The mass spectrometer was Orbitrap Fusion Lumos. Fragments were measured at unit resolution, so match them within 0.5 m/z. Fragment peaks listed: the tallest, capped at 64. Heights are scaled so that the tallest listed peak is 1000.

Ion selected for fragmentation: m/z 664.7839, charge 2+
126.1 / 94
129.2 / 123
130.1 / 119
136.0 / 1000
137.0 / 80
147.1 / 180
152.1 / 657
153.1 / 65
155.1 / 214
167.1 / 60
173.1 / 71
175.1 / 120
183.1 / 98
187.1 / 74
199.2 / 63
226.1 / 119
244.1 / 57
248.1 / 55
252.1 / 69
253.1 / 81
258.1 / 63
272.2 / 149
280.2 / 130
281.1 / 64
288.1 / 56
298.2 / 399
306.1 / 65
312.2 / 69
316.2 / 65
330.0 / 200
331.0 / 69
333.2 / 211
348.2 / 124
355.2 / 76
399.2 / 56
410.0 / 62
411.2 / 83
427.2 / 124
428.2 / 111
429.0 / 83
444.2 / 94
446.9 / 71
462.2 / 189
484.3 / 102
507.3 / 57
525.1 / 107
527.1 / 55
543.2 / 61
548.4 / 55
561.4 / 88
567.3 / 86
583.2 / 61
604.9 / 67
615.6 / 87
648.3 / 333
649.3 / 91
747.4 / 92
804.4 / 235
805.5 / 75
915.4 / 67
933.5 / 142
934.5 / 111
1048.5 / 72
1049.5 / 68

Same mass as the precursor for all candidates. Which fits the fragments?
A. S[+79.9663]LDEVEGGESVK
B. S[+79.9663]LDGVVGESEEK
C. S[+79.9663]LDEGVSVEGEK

C, which is S[+79.9663]LDEGVSVEGEK.

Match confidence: confident, 99%
Peak identities: 147.1 y1; 333.2 y3; 462.2 y4; 561.4 y5; 648.3 y6; 747.4 y7; 804.4 y8; 933.5 y9; 1048.5 y10; 281.1 b2; 525.1 b4; 129.2 y1-H2O; 258.1 y2-H2O; 444.2 y4-H2O; 543.2 y5-H2O; 915.4 y9-H2O; 183.1 b2-H3PO4; 298.2 b3-H3PO4; 427.2 b4-H3PO4; 507.3 b4-H2O; 484.3 b5-H3PO4; 583.2 b6-H3PO4; 253.1 a2; 649.3 y6 13C; 805.5 y8 13C